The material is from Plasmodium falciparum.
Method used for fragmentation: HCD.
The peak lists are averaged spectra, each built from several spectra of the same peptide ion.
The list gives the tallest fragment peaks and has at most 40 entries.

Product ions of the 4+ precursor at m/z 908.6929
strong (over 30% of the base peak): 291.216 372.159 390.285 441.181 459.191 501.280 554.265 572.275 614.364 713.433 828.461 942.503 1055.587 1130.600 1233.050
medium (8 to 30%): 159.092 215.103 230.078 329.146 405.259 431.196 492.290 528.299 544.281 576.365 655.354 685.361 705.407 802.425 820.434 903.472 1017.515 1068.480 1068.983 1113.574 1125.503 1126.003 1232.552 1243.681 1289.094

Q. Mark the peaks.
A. 291.216 y1 +K[iTRAQ4plex], 390.285 y2 +V, 576.365 y3 +W, 705.407 y4 +E, 820.434 y5 +D, 1068.480 y16++, 1125.503 y17++ +N, 1232.552 y19++ +DV, 1289.094 y20++ +I, 501.280 b3 +[iTRAQ4plex]-INE, 614.364 b4 +I, 713.433 b5 +V, 828.461 b6 +D, 942.503 b7 +N, 1055.587 b8 +I, 802.425 y5-H2O, 215.103 internal VD, 230.078 internal DN, 329.146 internal VDN, 159.092 immonium W, 1068.983 y16++ isotope, 1126.003 y17++ isotope, 1233.050 y19++ isotope

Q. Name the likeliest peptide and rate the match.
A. [iTRAQ4plex]-INEIVDNIIDVNSDEC[Carbamidomethyl]NLSHEMIDEWVK[iTRAQ4plex] [0.99]

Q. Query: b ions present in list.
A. b3, b4, b5, b6, b7 and b8.